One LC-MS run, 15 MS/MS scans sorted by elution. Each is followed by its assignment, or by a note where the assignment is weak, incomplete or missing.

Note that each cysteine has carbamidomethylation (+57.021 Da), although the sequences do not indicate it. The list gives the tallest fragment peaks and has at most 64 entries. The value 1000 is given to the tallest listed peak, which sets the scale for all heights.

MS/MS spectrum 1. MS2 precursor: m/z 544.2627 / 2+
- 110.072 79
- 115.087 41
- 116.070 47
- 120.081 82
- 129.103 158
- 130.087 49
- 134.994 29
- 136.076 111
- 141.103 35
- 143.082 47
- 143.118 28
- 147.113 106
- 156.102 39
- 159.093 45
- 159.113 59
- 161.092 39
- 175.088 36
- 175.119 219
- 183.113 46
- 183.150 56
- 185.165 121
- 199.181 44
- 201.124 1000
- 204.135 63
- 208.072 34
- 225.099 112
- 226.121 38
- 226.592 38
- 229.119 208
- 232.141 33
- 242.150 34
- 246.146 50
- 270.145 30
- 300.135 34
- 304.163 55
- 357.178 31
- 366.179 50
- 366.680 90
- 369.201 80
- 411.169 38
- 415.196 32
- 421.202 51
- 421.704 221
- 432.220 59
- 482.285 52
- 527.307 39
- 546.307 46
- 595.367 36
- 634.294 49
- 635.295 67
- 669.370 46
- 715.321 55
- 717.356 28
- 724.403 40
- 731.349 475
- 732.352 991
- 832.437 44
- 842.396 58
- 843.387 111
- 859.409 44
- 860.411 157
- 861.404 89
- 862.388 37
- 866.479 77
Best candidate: DIQPW(+15.99)QER
Match probability: 0.75
Identified fragments:
imm. W: 159.093
y1+: 175.119
a2+: 201.124
b2+: 229.119
y2+: 304.163
b3+: 357.178
y5++: 366.179
y3-NH3+: 415.196
y6-H2O++: 421.202
y3+: 432.220
y4+: 634.294
y5+: 731.349
y6+: 859.409

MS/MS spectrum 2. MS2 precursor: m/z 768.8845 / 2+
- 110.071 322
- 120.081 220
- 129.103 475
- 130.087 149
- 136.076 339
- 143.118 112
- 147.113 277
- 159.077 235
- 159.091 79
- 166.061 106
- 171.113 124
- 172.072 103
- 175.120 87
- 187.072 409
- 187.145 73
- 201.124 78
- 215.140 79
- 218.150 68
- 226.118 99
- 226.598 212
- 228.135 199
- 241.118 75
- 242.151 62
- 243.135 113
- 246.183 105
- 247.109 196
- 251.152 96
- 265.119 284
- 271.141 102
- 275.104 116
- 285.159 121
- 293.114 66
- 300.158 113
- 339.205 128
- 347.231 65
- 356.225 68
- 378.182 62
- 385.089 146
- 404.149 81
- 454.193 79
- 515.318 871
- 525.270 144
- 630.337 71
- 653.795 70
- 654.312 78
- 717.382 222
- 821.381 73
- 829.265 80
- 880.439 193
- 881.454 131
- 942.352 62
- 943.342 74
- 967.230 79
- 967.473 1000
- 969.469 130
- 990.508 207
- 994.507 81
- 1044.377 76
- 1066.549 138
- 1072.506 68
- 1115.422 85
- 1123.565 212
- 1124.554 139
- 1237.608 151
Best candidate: GELNGVSYSDPATVK
Match probability: 0.99
Mods: none; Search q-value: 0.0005; Termini: one end was not made by the enzyme
Identified fragments:
y1-H2O+: 129.103
y1-NH3+: 130.087
imm. Y: 136.076
y1+: 147.113
a2+: 159.077
int(NG): 172.072
b2+: 187.072
int(TV): 201.124
int(EL-CO): 215.140
int(LN): 228.135
int(EL): 243.135
y2+: 246.183
int(NGV): 271.141
int(LNG): 285.159
b3+: 300.158
y3+: 347.231
b5-NH3+: 454.193
y5+: 515.318
y10-NH3++: 525.270
y6+: 630.337
y7+: 717.382
y8+: 880.439
y9+: 967.473
y10+: 1066.549
y11+: 1123.565
y12+: 1237.608

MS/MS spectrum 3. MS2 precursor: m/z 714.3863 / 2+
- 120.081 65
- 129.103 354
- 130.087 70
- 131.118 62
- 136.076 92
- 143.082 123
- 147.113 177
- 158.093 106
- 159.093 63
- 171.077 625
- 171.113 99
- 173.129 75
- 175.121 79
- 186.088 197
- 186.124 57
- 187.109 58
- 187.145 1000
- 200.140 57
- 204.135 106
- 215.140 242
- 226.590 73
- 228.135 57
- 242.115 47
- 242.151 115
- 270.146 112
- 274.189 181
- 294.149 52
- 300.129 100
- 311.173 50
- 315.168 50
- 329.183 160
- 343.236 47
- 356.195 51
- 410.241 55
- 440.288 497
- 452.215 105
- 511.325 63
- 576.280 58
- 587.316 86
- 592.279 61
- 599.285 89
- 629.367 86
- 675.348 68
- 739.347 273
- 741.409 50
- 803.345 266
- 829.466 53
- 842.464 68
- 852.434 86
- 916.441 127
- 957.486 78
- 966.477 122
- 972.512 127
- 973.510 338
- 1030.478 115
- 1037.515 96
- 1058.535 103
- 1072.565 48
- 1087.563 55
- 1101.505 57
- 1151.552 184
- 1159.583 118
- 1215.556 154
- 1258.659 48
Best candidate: LGANVGSAQGPTGLGK selected as M+1
Match probability: 0.45
Also possible: LGANVGSAQ(+0.98)GPTGLGK (0.40)
A deamidated peptide is hard to tell from a heavier isotope of the unmodified one.
Identified fragments (best match):
y1-H2O+: 129.103
y1-NH3+: 130.087
y1+: 147.113
b2+: 171.113
y2-H2O+: 186.124
y2-NH3+: 187.109
y2+: 204.135
b3+: 242.151
b4+: 356.195
y7+: 629.367
y11+: 972.512
y11+ 13C: 973.510

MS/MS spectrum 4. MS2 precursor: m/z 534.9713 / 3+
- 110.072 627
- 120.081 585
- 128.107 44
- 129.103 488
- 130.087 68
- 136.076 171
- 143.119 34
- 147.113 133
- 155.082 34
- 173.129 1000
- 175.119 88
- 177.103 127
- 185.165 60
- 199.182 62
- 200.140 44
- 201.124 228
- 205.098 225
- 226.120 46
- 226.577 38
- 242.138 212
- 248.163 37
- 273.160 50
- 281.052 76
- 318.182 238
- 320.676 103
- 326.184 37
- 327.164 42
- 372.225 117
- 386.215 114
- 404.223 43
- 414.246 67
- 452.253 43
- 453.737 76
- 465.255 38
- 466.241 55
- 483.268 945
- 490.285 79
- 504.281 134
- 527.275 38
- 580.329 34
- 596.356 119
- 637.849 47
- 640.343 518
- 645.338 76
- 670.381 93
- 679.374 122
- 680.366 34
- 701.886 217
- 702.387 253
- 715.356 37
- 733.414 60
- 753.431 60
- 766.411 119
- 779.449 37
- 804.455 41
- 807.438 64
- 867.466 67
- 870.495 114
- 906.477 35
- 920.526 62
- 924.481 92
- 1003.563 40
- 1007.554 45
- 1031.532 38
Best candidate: SIKDLLEAHIPPGGR
Match probability: 0.99
Mods: none; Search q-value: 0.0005; Termini: one end was not made by the enzyme
Identified fragments:
imm. H: 110.072
int(PG): 155.082
a2+: 173.129
y1+: 175.119
b2+: 201.124
y5++: 242.138
y4+: 386.215
y5-NH3+: 466.241
y5+: 483.268
b9++: 504.281
y11++: 580.329
y6+: 596.356
y12++: 637.849
y7+: 733.414
y8+: 804.455
b8+: 870.495
b9+: 1007.554

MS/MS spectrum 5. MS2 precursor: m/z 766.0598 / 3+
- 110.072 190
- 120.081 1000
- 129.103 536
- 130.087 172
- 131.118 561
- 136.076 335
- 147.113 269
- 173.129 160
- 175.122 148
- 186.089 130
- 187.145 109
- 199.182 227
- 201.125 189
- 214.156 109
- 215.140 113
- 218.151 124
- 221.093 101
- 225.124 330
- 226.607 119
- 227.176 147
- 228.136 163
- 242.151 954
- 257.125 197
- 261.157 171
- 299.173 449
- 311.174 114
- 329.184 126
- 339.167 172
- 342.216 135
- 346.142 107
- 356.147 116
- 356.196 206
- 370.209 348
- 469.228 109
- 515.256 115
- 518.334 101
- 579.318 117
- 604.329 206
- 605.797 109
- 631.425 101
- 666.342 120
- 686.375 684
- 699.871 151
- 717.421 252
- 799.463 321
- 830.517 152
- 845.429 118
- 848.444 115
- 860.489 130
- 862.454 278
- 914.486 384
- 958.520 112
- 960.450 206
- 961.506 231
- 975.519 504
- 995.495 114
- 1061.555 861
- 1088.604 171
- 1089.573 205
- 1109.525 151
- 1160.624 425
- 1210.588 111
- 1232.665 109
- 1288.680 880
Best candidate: KMANETGLDFTEQIITLENK selected as M+1
Match probability: 0.80
Also possible: KMANETGLDFTEQ(+0.98)IITLENK (0.10)
A deamidated peptide is hard to tell from a heavier isotope of the unmodified one.
Identified fragments (best match):
imm. F: 120.081
y1-H2O+: 129.103
y1-NH3+: 130.087
y1+: 147.113
y2+: 261.157
y5+: 604.329
y6+: 717.421
b8+: 845.429
b9+: 960.450

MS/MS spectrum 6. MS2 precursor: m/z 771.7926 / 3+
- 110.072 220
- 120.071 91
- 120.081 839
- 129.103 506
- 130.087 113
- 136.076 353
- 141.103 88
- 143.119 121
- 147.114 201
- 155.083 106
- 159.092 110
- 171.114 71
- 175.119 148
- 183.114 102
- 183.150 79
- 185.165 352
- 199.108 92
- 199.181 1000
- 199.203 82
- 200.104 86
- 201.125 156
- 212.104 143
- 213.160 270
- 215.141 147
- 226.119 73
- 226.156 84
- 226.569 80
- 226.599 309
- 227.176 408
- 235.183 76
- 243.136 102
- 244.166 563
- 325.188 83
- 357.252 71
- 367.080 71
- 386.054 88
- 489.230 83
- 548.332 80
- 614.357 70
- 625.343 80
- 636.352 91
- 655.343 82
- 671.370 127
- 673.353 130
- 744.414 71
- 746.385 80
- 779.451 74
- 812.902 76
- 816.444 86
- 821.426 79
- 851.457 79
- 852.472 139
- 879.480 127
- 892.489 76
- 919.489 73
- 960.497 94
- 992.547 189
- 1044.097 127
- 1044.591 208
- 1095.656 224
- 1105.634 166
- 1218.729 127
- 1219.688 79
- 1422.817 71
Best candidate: LLSGVTIAHGGVLPN(+0.98)INSVLLPK
Match probability: 0.50
Also possible: LLSGVTIAHGGVLPNIN(+0.98)SVLLPK (0.35)
The fragments leave the site open.
Identified fragments (best match):
imm. H: 110.072
y1-H2O+: 129.103
y1-NH3+: 130.087
y1+: 147.114
a2+: 199.181
y2-H2O+: 226.156
b2+: 227.176
y2+: 244.166
y3+: 357.252
y10++: 548.332
y21++: 1044.097
y21++ 13C: 1044.591
y10+: 1095.656
b12+: 1105.634
b13+: 1218.729

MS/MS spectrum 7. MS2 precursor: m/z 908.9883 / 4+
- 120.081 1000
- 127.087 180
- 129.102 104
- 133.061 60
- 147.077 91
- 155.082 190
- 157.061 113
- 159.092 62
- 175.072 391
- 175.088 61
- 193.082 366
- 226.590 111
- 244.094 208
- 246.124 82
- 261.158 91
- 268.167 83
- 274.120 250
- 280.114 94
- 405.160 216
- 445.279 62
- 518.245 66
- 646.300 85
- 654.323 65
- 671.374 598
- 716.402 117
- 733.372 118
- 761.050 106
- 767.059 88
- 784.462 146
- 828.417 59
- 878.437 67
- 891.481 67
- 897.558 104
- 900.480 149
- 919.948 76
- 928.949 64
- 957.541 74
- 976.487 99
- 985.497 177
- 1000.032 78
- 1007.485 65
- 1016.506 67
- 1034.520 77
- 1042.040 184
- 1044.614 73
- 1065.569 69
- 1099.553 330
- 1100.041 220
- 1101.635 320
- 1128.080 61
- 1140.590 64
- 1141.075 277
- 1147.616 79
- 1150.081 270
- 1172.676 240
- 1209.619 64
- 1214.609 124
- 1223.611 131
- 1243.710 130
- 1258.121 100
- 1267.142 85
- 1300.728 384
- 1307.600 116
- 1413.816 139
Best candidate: KAPISVWTTVKPFVN(+0.98)GGASGMLATCVIQPIDMIK selected as M+2
Match probability: 0.30
Identified fragments:
imm. F: 120.081
y1-H2O+: 129.102
imm. W: 159.092
y6+: 716.402
y8+: 957.541
b20++: 1000.032
b21++: 1065.569

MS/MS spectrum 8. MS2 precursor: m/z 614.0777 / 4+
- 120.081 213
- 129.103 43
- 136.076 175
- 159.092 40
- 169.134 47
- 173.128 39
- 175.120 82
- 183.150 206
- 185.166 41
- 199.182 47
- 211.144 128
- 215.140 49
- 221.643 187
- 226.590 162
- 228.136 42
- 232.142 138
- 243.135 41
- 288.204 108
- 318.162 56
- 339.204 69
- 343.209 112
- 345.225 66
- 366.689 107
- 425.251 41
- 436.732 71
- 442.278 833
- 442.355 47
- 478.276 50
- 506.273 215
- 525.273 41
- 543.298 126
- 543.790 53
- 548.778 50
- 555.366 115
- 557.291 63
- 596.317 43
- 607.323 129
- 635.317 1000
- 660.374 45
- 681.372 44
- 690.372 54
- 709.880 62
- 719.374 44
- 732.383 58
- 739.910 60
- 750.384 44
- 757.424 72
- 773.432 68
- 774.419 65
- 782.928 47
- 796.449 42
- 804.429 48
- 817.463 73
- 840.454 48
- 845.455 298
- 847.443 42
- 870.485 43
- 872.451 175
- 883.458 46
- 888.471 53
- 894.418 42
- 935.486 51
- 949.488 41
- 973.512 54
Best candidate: RSVYEPLQTGLIAIDSMIPIGR and an aluminium ion in place of three protons (+23.958 Da), position not fixed by the fragments
Match probability: 0.90
Identified fragments:
imm. Y: 136.076
y1+: 175.120
int(PL-CO): 183.150
int(PL): 211.144
y4++: 221.643
y2+: 232.142
b5++: 318.162
int(PLQ): 339.204
b3+: 343.209
y3+: 345.225
b6++: 366.689
y4-NH3+: 425.251
y4+: 442.278
a4+: 478.276
b4+: 506.273
y10++: 548.778
y5+: 555.366
b10-H2O++: 557.291
y11-H2O++: 596.317
a5+: 607.323
b5+: 635.317
y13-H2O++: 681.372
y13++: 690.372
y14-NH3++: 732.383
y7+: 773.432
a7+: 817.463
b7+: 845.455
y8-H2O+: 894.418
b8+: 973.512

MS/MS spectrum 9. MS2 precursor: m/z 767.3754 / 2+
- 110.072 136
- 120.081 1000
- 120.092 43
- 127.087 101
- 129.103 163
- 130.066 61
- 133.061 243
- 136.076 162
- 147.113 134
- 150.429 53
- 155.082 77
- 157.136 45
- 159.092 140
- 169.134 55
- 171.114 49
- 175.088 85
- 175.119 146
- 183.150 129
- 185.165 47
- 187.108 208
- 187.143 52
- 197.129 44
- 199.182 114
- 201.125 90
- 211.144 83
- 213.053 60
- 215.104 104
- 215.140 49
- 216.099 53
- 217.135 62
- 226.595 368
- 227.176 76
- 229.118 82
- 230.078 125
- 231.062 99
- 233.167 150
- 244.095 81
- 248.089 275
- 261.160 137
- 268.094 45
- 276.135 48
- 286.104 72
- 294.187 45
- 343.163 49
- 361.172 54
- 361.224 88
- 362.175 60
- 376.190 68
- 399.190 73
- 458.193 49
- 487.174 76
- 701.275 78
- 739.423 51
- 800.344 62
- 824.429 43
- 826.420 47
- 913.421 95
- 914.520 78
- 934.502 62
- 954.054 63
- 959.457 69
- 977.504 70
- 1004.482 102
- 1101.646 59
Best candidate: DVNEQDVLLFIDN
Match probability: 0.99
Mods: none; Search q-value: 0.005; Termini: one end was not made by the enzyme
Identified fragments:
imm. F: 120.081
y1+: 133.061
a2+: 187.108
b2+: 215.104
y2-H2O+: 230.078
y2-NH3+: 231.062
y2+: 248.089
y3-H2O+: 343.163
y3+: 361.172
int(FID): 376.190
b4+: 458.193
b6+: 701.275
b7+: 800.344
b8+: 913.421

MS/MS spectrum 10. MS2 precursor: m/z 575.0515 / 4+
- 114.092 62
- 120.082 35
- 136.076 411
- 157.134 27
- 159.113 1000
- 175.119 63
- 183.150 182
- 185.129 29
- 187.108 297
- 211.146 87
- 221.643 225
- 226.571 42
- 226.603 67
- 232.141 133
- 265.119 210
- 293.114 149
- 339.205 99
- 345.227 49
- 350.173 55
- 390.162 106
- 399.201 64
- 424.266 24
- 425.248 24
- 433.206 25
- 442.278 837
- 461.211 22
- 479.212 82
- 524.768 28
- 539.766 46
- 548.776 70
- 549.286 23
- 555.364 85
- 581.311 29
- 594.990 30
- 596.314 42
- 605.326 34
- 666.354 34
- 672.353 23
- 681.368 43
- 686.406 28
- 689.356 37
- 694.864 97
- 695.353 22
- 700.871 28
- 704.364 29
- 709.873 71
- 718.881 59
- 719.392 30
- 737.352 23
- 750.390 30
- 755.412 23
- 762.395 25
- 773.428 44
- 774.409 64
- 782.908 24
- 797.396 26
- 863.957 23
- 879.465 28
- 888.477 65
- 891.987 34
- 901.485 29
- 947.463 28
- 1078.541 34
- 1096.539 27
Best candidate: SVYEPLQTGLIAIDSMIPIGR with an aluminium ion in place of three protons (+23.958 Da) (unlocalised)
Match probability: 0.90
Identified fragments:
imm. Y: 136.076
int(IA-CO): 157.134
a2+: 159.113
y1+: 175.119
int(PL-CO): 183.150
int(IA): 185.129
b2+: 187.108
int(PL): 211.146
y4++: 221.643
y2+: 232.141
int(YE-CO): 265.119
int(YE): 293.114
int(PLQ): 339.205
y3+: 345.227
b3+: 350.173
y4-H2O+: 424.266
y4-NH3+: 425.248
y4+: 442.278
b4-H2O+: 461.211
b4+: 479.212
y10-H2O++: 539.766
y10++: 548.776
y5+: 555.364
y11-H2O++: 596.314
y11++: 605.326
y13-H2O++: 681.368
y6+: 686.406
b6+: 689.356
y7+: 773.428
y17-NH3++: 901.485
y10-H2O+: 1078.541
y10+: 1096.539

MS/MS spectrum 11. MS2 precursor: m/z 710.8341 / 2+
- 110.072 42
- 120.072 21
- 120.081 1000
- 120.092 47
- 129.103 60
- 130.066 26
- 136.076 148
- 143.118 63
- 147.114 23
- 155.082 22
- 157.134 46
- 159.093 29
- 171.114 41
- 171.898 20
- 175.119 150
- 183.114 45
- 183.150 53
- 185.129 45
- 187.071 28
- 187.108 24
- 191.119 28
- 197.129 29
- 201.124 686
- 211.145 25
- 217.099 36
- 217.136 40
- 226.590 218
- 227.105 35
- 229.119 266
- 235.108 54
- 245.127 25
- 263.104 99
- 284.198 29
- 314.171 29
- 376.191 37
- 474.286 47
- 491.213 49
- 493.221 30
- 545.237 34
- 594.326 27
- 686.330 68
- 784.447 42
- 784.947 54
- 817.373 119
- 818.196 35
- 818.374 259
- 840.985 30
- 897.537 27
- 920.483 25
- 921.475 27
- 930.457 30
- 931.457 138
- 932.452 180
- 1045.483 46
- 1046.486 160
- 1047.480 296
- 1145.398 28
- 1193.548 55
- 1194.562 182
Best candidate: DLFDIMD(-18.01)DWLR
Match probability: 0.45
Also possible: DLFDIMDD(-18.01)WLR (0.45)
The fragments leave the site open.
Identified fragments (best match):
imm. F: 120.081
imm. W: 159.093
y1+: 175.119
a2+: 201.124
b2+: 229.119
int(FD-CO): 235.108
int(FD): 263.104
b3+: 376.191
y3+: 474.286
b4+: 491.213
y5+: 686.330
y6+: 817.373
y7+: 930.457
y8+: 1045.483

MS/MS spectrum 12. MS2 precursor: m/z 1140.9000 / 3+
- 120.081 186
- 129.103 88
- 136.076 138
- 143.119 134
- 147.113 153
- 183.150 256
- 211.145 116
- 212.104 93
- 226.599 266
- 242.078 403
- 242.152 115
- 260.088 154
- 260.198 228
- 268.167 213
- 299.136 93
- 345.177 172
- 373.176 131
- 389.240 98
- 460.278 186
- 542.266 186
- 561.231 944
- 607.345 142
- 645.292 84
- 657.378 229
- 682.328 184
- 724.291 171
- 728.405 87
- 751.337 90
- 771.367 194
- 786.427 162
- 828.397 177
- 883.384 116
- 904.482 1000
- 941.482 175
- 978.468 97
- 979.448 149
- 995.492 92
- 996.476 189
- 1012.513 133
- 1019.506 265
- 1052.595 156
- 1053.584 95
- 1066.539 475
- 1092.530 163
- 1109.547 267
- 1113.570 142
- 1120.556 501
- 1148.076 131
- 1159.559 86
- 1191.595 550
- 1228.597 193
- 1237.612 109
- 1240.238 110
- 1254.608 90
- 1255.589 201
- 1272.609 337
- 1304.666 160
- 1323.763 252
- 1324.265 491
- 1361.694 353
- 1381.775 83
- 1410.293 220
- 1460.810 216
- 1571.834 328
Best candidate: DGPLGESEDLLYPGGSFDPLGLATDPEAFAELK
Match probability: 0.90
Mods: none; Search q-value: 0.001; Termini: one end was not made by the enzyme
Identified fragments:
imm. F: 120.081
y1-H2O+: 129.103
imm. Y: 136.076
y1+: 147.113
int(PGG): 212.104
int(GLA): 242.152
y2+: 260.198
int(GPL): 268.167
int(PGGS): 299.136
y3+: 389.240
y4+: 460.278
int(PGGSFD): 561.231
y5+: 607.345
int(PEAFAE): 645.292
y15++: 786.427
y8+: 904.482
y9+: 1019.506
y21++: 1066.539
y10+: 1120.556
y22++: 1148.076
y11+: 1191.595
y12+: 1304.666
y13+: 1361.694
y15+: 1571.834

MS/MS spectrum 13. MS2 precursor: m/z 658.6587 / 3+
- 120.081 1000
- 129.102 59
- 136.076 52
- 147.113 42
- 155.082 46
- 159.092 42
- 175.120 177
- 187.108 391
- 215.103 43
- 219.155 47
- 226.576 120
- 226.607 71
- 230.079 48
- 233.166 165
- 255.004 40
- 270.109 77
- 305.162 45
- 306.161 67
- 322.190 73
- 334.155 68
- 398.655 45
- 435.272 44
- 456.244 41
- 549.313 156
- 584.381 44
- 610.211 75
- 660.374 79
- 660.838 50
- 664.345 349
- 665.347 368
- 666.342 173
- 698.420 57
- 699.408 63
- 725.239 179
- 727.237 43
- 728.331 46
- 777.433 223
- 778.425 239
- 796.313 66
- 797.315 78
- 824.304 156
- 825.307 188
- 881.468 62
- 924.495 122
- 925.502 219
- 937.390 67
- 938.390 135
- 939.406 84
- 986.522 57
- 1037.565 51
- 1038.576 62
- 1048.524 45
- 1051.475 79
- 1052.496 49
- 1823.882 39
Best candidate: DVNEQDVLLFIDNIFR + an aluminium ion in place of three protons (+23.958 Da) (site open)
Match probability: 0.90
Identified fragments:
imm. F: 120.081
y1+: 175.120
a2+: 187.108
b2+: 215.103
int(DN): 230.079
y2-NH3+: 305.162
y2+: 322.190
y3+: 435.272
int(QDVL): 456.244
y4+: 549.313
b5+: 610.211
y5+: 664.345
b6+: 725.239
y6+: 777.433
a7+: 796.313
b7+: 824.304
y7+: 924.495
b8+: 937.390
y8+: 1037.565
y8+ 13C: 1038.576

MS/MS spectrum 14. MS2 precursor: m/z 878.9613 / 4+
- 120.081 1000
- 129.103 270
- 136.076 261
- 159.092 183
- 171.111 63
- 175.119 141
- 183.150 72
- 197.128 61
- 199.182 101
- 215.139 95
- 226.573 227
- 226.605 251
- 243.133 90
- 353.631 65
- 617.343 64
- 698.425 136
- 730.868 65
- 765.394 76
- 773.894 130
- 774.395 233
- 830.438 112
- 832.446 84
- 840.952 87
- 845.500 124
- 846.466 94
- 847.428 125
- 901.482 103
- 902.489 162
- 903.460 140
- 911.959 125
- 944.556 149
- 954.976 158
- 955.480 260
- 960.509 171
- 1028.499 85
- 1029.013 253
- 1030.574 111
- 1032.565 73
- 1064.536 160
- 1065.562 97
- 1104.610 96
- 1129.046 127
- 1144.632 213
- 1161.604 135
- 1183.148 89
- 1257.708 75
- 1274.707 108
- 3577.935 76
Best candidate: LKLELAQFAELEAFSQ(+0.98)FSSDLDKATQNQLAR
Match probability: 0.65
Also possible: LKLELAQFAELEAFSQFSSDLDKATQNQLAR selected as M+1 (0.10); LKLELAQ(+0.98)FAELEAFSQFSSDLDKATQNQLAR (0.05)
Identified fragments (best match):
imm. F: 120.081
y1+: 175.119
y14-NH3++: 765.394
y14++: 773.894
y14++ 13C: 774.395
y7+: 830.438
y15++: 847.428
y8+: 901.482
y16++: 911.959
y17++: 955.480
y18++: 1029.013
y19++: 1064.536
y20++: 1129.046
y10+: 1144.632
y11+: 1257.708

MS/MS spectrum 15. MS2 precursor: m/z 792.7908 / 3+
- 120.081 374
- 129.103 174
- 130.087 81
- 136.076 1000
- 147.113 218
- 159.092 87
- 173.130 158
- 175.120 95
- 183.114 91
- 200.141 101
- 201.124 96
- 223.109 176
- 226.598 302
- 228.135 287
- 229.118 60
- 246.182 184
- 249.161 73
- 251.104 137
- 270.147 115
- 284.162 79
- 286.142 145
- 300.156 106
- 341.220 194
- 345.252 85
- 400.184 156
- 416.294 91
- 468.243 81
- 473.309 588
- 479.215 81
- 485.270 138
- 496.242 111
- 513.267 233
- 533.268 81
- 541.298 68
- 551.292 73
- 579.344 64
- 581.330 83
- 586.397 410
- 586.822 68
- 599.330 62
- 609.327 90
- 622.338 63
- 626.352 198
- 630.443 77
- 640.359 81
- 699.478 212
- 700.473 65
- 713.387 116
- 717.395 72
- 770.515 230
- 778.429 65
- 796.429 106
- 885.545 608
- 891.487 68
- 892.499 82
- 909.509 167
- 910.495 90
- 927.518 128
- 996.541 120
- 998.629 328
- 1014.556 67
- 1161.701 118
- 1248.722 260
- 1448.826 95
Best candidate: DGINLLSTLSISYLDAILGAVVK selected as M+1
Match probability: 0.99
Mods: none; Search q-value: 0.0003
Identified fragments:
y1-H2O+: 129.103
y1-NH3+: 130.087
imm. Y: 136.076
y1+: 147.113
y3++: 173.130
int(LS-H2O): 183.114
int(IN-CO): 200.141
int(LS): 201.124
int(SY-CO): 223.109
int(IN): 228.135
int(LD): 229.118
y2+: 246.182
int(SY): 251.104
b3+: 286.142
int(LDA): 300.156
int(INL): 341.220
y3+: 345.252
b4+: 400.184
y4+: 416.294
y5+: 473.309
int(SYLD): 479.215
a5+: 485.270
b5-NH3+: 496.242
b5+: 513.267
y6+: 586.397
b6-NH3+: 609.327
b6+: 626.352
y7+: 699.478
b7+: 713.387
y8+: 770.515
b8-H2O+: 796.429
y9+: 885.545
b9-H2O+: 909.509
b9-NH3+: 910.495
b9+: 927.518
b10-H2O+: 996.541
y10+: 998.629
b10+: 1014.556
y11+: 1161.701
y12+: 1248.722
y14+: 1448.826

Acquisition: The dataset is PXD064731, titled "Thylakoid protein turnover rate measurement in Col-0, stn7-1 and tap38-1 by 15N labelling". The material is from Arabidopsis thaliana. Experimental condition: strain: Col-0; genotype: wild type; treatment: 15N metabolic labelling. enzyme=trypsin. Spectra were acquired by HCD fragmentation; the instrument was Orbitrap Exploris 240.